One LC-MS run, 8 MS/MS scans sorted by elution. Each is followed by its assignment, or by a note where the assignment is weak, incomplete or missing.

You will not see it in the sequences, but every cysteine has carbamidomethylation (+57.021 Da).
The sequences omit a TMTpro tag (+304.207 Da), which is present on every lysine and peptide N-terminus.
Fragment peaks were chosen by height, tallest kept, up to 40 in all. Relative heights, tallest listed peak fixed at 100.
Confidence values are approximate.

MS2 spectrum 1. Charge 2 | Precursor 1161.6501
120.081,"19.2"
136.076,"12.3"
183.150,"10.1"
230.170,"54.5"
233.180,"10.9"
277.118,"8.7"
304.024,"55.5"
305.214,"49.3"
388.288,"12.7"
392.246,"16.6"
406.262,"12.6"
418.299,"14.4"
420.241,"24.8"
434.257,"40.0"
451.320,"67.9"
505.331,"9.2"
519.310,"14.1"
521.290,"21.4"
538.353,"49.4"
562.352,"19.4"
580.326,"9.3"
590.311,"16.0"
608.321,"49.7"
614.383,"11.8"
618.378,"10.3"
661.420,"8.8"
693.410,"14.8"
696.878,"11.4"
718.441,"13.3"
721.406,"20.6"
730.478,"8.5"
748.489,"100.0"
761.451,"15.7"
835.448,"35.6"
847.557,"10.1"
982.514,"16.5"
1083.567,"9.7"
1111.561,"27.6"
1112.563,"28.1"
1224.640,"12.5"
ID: ESSINFEIYSVPLSK at M+1, probability 99%
Molecular formula: C94[13C]14H171N19[15N]4O32
Monoisotopic mass: 2320.2812 Da
Protein's organism: Rattus norvegicus
Stretches of unproven order: Y9-S10, P12-L13
Assigned peaks:
120.081,"19.2" [F immonium]
136.076,"12.3" [Y immonium]
183.150,"10.1" [unassigned]
230.170,"54.5" [unassigned]
233.180,"10.9" [unassigned]
277.118,"8.7" [int(FE)]
304.024,"55.5" [unassigned]
305.214,"49.3" [whole tag]
388.288,"12.7" [unassigned]
392.246,"16.6" [unassigned]
406.262,"12.6" [a1]
418.299,"14.4" [unassigned]
420.241,"24.8" [unassigned]
434.257,"40.0" [b1]
451.320,"67.9" [y1]
505.331,"9.2" [unassigned]
519.310,"14.1" [unassigned]
521.290,"21.4" [b2]
538.353,"49.4" [y2]
562.352,"19.4" [unassigned]
580.326,"9.3" [a3]
590.311,"16.0" [b3-18]
608.321,"49.7" [b3]
614.383,"11.8" [unassigned]
618.378,"10.3" [unassigned]
661.420,"8.8" [unassigned]
693.410,"14.8" [a4]
696.878,"11.4" [unassigned]
718.441,"13.3" [unassigned]
721.406,"20.6" [b4]
730.478,"8.5" [y4-18]
748.489,"100.0" [y4]
761.451,"15.7" [unassigned]
835.448,"35.6" [b5]
847.557,"10.1" [y5]
982.514,"16.5" [b6]
1083.567,"9.7" [a7]
1111.561,"27.6" [b7]
1112.563,"28.1" [b7 13C]
1224.640,"12.5" [b8]

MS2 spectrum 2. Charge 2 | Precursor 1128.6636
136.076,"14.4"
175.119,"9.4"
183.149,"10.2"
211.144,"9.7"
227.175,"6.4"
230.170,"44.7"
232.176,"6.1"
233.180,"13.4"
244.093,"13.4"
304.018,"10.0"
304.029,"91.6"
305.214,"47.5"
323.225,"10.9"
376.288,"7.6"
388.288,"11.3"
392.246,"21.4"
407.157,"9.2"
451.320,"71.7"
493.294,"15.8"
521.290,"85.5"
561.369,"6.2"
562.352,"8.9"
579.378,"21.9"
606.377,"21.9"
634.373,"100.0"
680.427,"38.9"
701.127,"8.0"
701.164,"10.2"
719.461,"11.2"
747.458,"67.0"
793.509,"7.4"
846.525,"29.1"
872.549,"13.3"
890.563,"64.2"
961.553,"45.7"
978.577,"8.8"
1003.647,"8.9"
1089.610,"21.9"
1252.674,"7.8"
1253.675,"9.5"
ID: SELLVDQYLPLTQK at M+1, probability 99%
Molecular formula: C91[13C]14H173N19[15N]4O30
Monoisotopic mass: 2254.3070 Da
Stretches of unproven order: none
Assigned peaks:
136.076,"14.4" [Y immonium]
175.119,"9.4" [unassigned]
183.149,"10.2" [int(LP-28)]
211.144,"9.7" [int(LP)]
227.175,"6.4" [int(LL)]
230.170,"44.7" [unassigned]
232.176,"6.1" [unassigned]
233.180,"13.4" [unassigned]
244.093,"13.4" [int(DQ)]
304.018,"10.0" [unassigned]
304.029,"91.6" [unassigned]
305.214,"47.5" [whole tag]
323.225,"10.9" [unassigned]
376.288,"7.6" [unassigned]
388.288,"11.3" [unassigned]
392.246,"21.4" [b1]
407.157,"9.2" [int(DQY)]
451.320,"71.7" [y1]
493.294,"15.8" [a2]
521.290,"85.5" [b2]
561.369,"6.2" [y2-18]
562.352,"8.9" [y2-17]
579.378,"21.9" [y2]
606.377,"21.9" [a3]
634.373,"100.0" [b3]
680.427,"38.9" [y3]
701.127,"8.0" [unassigned]
701.164,"10.2" [unassigned]
719.461,"11.2" [a4]
747.458,"67.0" [b4]
793.509,"7.4" [y4]
846.525,"29.1" [b5]
872.549,"13.3" [y5-18]
890.563,"64.2" [y5]
961.553,"45.7" [b6]
978.577,"8.8" [unassigned]
1003.647,"8.9" [y6]
1089.610,"21.9" [b7]
1252.674,"7.8" [b8]
1253.675,"9.5" [b8 13C]

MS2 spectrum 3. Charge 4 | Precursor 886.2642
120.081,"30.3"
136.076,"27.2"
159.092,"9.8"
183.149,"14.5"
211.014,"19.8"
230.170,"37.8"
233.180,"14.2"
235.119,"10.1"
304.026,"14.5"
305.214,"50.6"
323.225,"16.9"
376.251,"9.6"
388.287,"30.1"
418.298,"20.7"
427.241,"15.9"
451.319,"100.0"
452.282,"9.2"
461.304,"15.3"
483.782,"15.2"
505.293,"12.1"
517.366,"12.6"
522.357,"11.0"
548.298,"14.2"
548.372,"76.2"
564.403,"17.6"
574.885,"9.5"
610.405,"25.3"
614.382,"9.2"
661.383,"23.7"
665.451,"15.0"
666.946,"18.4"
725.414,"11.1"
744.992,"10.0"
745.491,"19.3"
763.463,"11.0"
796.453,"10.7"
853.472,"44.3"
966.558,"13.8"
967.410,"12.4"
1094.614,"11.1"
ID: LVKAGAAIVGVNCHFDPSTSLQTIK at M+3, probability 90%
Molecular formula: C140[13C]21H267N35[15N]6O44S
Monoisotopic mass: 3538.0163 Da
Stretches of unproven order: K3-A6, V9-G10, V11-Q22
Assigned peaks:
120.081,"30.3" [F immonium]
136.076,"27.2" [unassigned]
159.092,"9.8" [unassigned]
183.149,"14.5" [unassigned]
211.014,"19.8" [unassigned]
230.170,"37.8" [unassigned]
233.180,"14.2" [unassigned]
235.119,"10.1" [unassigned]
304.026,"14.5" [unassigned]
305.214,"50.6" [whole tag]
323.225,"16.9" [unassigned]
376.251,"9.6" [unassigned]
388.287,"30.1" [unassigned]
418.298,"20.7" [b1]
427.241,"15.9" [unassigned]
451.319,"100.0" [y1]
452.282,"9.2" [unassigned]
461.304,"15.3" [unassigned]
483.782,"15.2" [unassigned]
505.293,"12.1" [unassigned]
517.366,"12.6" [b2]
522.357,"11.0" [unassigned]
548.298,"14.2" [unassigned]
548.372,"76.2" [unassigned]
564.403,"17.6" [y2]
574.885,"9.5" [b6^2]
610.405,"25.3" [b7^2]
614.382,"9.2" [unassigned]
661.383,"23.7" [unassigned]
665.451,"15.0" [y3]
666.946,"18.4" [b8^2]
725.414,"11.1" [unassigned]
744.992,"10.0" [b10^2]
745.491,"19.3" [b10^2 13C]
763.463,"11.0" [unassigned]
796.453,"10.7" [unassigned]
853.472,"44.3" [unassigned]
966.558,"13.8" [unassigned]
967.410,"12.4" [unassigned]
1094.614,"11.1" [unassigned]

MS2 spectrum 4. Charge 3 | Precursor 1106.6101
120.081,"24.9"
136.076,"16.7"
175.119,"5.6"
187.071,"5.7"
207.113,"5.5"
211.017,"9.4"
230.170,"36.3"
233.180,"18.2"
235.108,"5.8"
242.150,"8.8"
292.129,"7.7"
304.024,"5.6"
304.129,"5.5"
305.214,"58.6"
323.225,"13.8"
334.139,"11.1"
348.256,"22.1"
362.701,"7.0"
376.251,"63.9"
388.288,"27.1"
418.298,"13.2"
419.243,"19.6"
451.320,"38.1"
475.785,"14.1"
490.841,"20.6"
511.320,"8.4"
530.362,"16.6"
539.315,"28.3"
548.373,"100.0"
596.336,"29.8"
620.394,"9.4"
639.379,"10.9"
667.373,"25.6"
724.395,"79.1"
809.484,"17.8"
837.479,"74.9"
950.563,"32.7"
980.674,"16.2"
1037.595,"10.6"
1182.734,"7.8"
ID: AYGAGLLSSFGELQYCLSDKPK at M+1, probability 99%
Molecular formula: C132[13C]21H241N29[15N]6O43S
Monoisotopic mass: 3315.7995 Da
Protein's organism: Rattus norvegicus
Stretches of unproven order: S9-L17, S18-D19
Assigned peaks:
120.081,"24.9" [F immonium]
136.076,"16.7" [Y immonium]
175.119,"5.6" [unassigned]
187.071,"5.7" [int(GE)]
207.113,"5.5" [int(SF-28)]
211.017,"9.4" [unassigned]
230.170,"36.3" [unassigned]
233.180,"18.2" [unassigned]
235.108,"5.8" [int(SF)]
242.150,"8.8" [int(LQ)]
292.129,"7.7" [int(QY)]
304.024,"5.6" [unassigned]
304.129,"5.5" [unassigned]
305.214,"58.6" [whole tag]
323.225,"13.8" [unassigned]
334.139,"11.1" [int(FGE)]
348.256,"22.1" [a1]
362.701,"7.0" [unassigned]
376.251,"63.9" [b1]
388.288,"27.1" [unassigned]
418.298,"13.2" [unassigned]
419.243,"19.6" [unassigned]
451.320,"38.1" [y1]
475.785,"14.1" [unassigned]
490.841,"20.6" [y3^2]
511.320,"8.4" [a2]
530.362,"16.6" [y2-18]
539.315,"28.3" [b2]
548.373,"100.0" [y2]
596.336,"29.8" [b3]
620.394,"9.4" [unassigned]
639.379,"10.9" [a4]
667.373,"25.6" [b4]
724.395,"79.1" [b5]
809.484,"17.8" [a6]
837.479,"74.9" [b6]
950.563,"32.7" [b7]
980.674,"16.2" [y3]
1037.595,"10.6" [b8]
1182.734,"7.8" [y5]

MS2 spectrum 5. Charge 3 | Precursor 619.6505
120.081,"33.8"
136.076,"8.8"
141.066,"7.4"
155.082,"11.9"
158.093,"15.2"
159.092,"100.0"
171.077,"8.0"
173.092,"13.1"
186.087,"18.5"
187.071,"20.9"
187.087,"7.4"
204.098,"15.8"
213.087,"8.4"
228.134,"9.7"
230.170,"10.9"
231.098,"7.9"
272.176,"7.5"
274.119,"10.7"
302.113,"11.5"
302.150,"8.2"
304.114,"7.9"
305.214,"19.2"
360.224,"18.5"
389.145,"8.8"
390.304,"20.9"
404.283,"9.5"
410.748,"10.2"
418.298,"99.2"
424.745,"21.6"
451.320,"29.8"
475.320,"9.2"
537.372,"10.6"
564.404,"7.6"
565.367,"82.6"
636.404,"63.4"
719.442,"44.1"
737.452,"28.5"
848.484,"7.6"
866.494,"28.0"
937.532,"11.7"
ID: LFATEATSDWLNAN, probability 99%
Molecular formula: C77[13C]7H126N18[15N]2O27
Monoisotopic mass: 1855.9277 Da
Protein's organism: Rattus norvegicus
Specificity: one end was not made by the enzyme
Stretches of unproven order: T7-N12, A13-N14
Assigned peaks:
120.081,"33.8" [F immonium]
136.076,"8.8" [unassigned]
141.066,"7.4" [unassigned]
155.082,"11.9" [int(AT-18)]
158.093,"15.2" [unassigned]
159.092,"100.0" [W immonium]
171.077,"8.0" [unassigned]
173.092,"13.1" [int(AT)]
186.087,"18.5" [y2-18]
187.071,"20.9" [y2-17]
187.087,"7.4" [unassigned]
204.098,"15.8" [y2]
213.087,"8.4" [int(TE-18)]
228.134,"9.7" [int(LN)]
230.170,"10.9" [unassigned]
231.098,"7.9" [int(TE)]
272.176,"7.5" [unassigned]
274.119,"10.7" [int(DW-28)]
302.113,"11.5" [int(DW)]
302.150,"8.2" [unassigned]
304.114,"7.9" [int(TSD)]
305.214,"19.2" [whole tag]
360.224,"18.5" [unassigned]
389.145,"8.8" [int(SDW)]
390.304,"20.9" [a1]
404.283,"9.5" [unassigned]
410.748,"10.2" [unassigned]
418.298,"99.2" [b1]
424.745,"21.6" [unassigned]
451.320,"29.8" [unassigned]
475.320,"9.2" [unassigned]
537.372,"10.6" [a2]
564.404,"7.6" [unassigned]
565.367,"82.6" [b2]
636.404,"63.4" [b3]
719.442,"44.1" [b4-18]
737.452,"28.5" [b4]
848.484,"7.6" [b5-18]
866.494,"28.0" [b5]
937.532,"11.7" [b6]

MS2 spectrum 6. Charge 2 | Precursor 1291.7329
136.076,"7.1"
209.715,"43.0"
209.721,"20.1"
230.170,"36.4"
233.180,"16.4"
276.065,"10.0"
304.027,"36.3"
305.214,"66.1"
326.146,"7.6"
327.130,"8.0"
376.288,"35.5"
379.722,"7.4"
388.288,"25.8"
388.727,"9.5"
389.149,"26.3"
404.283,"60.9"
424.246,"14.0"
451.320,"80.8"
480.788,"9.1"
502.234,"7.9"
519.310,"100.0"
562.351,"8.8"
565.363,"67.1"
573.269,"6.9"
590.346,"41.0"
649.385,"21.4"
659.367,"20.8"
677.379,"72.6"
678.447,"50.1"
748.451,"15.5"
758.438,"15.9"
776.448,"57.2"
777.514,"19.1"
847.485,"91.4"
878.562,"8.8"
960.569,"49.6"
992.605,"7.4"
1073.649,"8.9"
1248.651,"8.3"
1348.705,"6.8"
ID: VDASVALLCDIQNTVINK at M+1, probability 99%
Molecular formula: C100[13C]14H195N25[15N]4O35S
Monoisotopic mass: 2580.4442 Da
Protein's organism: Rattus norvegicus
Stretches of unproven order: C9-D10, I11-Q12
Assigned peaks:
136.076,"7.1" [unassigned]
209.715,"43.0" [unassigned]
209.721,"20.1" [unassigned]
230.170,"36.4" [unassigned]
233.180,"16.4" [unassigned]
276.065,"10.0" [int(CD)]
304.027,"36.3" [unassigned]
305.214,"66.1" [whole tag]
326.146,"7.6" [unassigned]
327.130,"8.0" [unassigned]
376.288,"35.5" [a1]
379.722,"7.4" [unassigned]
388.288,"25.8" [unassigned]
388.727,"9.5" [unassigned]
389.149,"26.3" [int(LCD)]
404.283,"60.9" [b1]
424.246,"14.0" [unassigned]
451.320,"80.8" [y1]
480.788,"9.1" [unassigned]
502.234,"7.9" [int(LLCD)]
519.310,"100.0" [b2]
562.351,"8.8" [a3]
565.363,"67.1" [y2]
573.269,"6.9" [unassigned]
590.346,"41.0" [b3]
649.385,"21.4" [a4]
659.367,"20.8" [b4-18]
677.379,"72.6" [b4]
678.447,"50.1" [y3]
748.451,"15.5" [a5]
758.438,"15.9" [b5-18]
776.448,"57.2" [b5]
777.514,"19.1" [y4]
847.485,"91.4" [b6]
878.562,"8.8" [y5]
960.569,"49.6" [b7]
992.605,"7.4" [y6]
1073.649,"8.9" [b8]
1248.651,"8.3" [unassigned]
1348.705,"6.8" [b10]

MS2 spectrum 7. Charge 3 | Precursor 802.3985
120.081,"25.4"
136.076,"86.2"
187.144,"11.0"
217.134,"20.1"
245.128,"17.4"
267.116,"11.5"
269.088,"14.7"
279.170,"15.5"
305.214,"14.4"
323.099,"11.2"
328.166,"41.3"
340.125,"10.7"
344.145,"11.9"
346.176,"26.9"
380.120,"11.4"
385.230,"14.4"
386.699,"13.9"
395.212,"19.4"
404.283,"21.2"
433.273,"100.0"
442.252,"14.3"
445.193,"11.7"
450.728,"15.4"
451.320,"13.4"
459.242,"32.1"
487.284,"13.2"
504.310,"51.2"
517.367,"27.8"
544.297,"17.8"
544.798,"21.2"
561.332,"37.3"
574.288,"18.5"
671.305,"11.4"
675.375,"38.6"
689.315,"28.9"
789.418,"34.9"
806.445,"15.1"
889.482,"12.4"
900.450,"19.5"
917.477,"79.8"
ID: QAGNNQPFTLDDVQYMIF, probability 90%
Molecular formula: C102[13C]7H162N24[15N]2O33S
Monoisotopic mass: 2404.1694 Da
Protein's organism: Rattus norvegicus
Specificity: one end was not made by the enzyme
Stretches of unproven order: P7-M16, I17-F18
Assigned peaks:
120.081,"25.4" [F immonium]
136.076,"86.2" [Y immonium]
187.144,"11.0" [unassigned]
217.134,"20.1" [int(PF-28)]
245.128,"17.4" [int(PF)]
267.116,"11.5" [unassigned]
269.088,"14.7" [unassigned]
279.170,"15.5" [y2]
305.214,"14.4" [whole tag]
323.099,"11.2" [unassigned]
328.166,"41.3" [int(PFT-18)]
340.125,"10.7" [unassigned]
344.145,"11.9" [int(LDD)]
346.176,"26.9" [int(PFT)]
380.120,"11.4" [unassigned]
385.230,"14.4" [unassigned]
386.699,"13.9" [unassigned]
395.212,"19.4" [unassigned]
404.283,"21.2" [unassigned]
433.273,"100.0" [b1]
442.252,"14.3" [unassigned]
445.193,"11.7" [int(TLDD)]
450.728,"15.4" [unassigned]
451.320,"13.4" [unassigned]
459.242,"32.1" [unassigned]
487.284,"13.2" [b2-17]
504.310,"51.2" [b2]
517.367,"27.8" [unassigned]
544.297,"17.8" [unassigned]
544.798,"21.2" [unassigned]
561.332,"37.3" [b3]
574.288,"18.5" [int(PFTLD)]
671.305,"11.4" [unassigned]
675.375,"38.6" [b4]
689.315,"28.9" [int(PFTLDD)]
789.418,"34.9" [b5]
806.445,"15.1" [unassigned]
889.482,"12.4" [a6]
900.450,"19.5" [b6-17]
917.477,"79.8" [b6]

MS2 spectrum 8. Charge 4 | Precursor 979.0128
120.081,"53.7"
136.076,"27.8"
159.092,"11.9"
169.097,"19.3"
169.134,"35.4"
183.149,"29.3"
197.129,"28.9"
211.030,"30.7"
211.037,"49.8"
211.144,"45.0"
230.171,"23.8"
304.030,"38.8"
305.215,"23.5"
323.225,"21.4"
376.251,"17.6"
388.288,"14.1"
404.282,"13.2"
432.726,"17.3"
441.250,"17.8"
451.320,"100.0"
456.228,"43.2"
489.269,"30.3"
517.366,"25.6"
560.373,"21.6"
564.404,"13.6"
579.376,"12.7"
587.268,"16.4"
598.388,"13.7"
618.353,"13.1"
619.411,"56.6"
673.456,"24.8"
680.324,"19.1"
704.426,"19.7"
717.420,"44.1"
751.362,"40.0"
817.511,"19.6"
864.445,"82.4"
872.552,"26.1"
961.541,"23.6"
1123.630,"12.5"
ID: GTQLLLDACVEASVPAFIYSSSTGVAGPN[+0.9840]SYK at M+1, probability 55%; alternatively AQNVPFPVSTLVEFVIAATDCTGQEVTDPAK, probability 15%; alternatively GTQLLLDACVEASVPAFIYSSSTGVAGPNSYK at M+2, probability 5%
Assigned peaks (first sequence):
120.081,"53.7" [F immonium]
136.076,"27.8" [Y immonium]
159.092,"11.9" [unassigned]
169.097,"19.3" [unassigned]
169.134,"35.4" [unassigned]
183.149,"29.3" [unassigned]
197.129,"28.9" [unassigned]
211.030,"30.7" [unassigned]
211.037,"49.8" [unassigned]
211.144,"45.0" [unassigned]
230.171,"23.8" [unassigned]
304.030,"38.8" [unassigned]
305.215,"23.5" [whole tag]
323.225,"21.4" [unassigned]
376.251,"17.6" [unassigned]
388.288,"14.1" [unassigned]
404.282,"13.2" [unassigned]
432.726,"17.3" [unassigned]
441.250,"17.8" [unassigned]
451.320,"100.0" [y1]
456.228,"43.2" [unassigned]
489.269,"30.3" [unassigned]
517.366,"25.6" [unassigned]
560.373,"21.6" [unassigned]
564.404,"13.6" [unassigned]
579.376,"12.7" [unassigned]
587.268,"16.4" [unassigned]
598.388,"13.7" [unassigned]
618.353,"13.1" [unassigned]
619.411,"56.6" [unassigned]
673.456,"24.8" [unassigned]
680.324,"19.1" [unassigned]
704.426,"19.7" [b4]
717.420,"44.1" [unassigned]
751.362,"40.0" [unassigned]
817.511,"19.6" [b5]
864.445,"82.4" [unassigned]
872.552,"26.1" [unassigned]
961.541,"23.6" [unassigned]
1123.630,"12.5" [unassigned]

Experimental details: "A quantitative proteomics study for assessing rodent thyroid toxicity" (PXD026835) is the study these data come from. Taxon: Rattus norvegicus. Recorded for this sample: strain: Wistar (RjHan:WI), male; material: liver; fraction: 1. Protease used: trypsin. MS instrument: Q Exactive HF | fragmentation: HCD.